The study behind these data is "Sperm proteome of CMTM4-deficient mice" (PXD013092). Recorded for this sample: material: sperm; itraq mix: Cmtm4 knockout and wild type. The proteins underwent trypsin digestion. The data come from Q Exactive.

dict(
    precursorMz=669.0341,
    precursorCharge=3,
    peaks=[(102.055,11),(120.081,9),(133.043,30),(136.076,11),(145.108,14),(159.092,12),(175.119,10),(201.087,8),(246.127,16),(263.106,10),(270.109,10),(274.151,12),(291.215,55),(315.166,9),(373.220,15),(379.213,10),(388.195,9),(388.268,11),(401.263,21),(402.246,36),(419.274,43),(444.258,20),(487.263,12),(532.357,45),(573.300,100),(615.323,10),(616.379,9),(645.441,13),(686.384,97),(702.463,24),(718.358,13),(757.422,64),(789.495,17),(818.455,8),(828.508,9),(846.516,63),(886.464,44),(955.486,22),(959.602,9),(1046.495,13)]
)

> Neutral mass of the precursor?
From (m/z − 1.00728) × 3 we get 2004.080 Da.

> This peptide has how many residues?
Its length is 16 residues.

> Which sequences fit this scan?
[+144.1021]-EVAELAEC[+57.0215]IGSGLIQK[+144.1021]
Match confidence: very high, 99%
Competing matches: none found

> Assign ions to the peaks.
291.215: y1 | 419.274: y2 | 532.357: y3 | 645.441: y4 | 702.463: y5 | 789.495: y6 | 846.516: y7 | 959.602: y8 | 274.151: b1 | 373.220: b2 | 444.258: b3 | 573.300: b4 | 686.384: b5 | 757.422: b6 | 886.464: b7 | 1046.495: b8 | 401.263: y2-H2O | 402.246: y2-NH3 | 828.508: y7-H2O | 201.087: int AE | 315.166: int IGSG | 102.055: Imm-E | 133.043: Imm-C(cam) | 145.108: tag ion

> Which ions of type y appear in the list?
y1, y2, y3, y4, y5, y6, y7 and y8.

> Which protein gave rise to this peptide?
Long-chain-fatty-acid--CoA ligase 1 (Acsl1, P41216), residues 126 to 141.

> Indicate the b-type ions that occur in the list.
b1, b2, b3, b4, b5, b6, b7 and b8.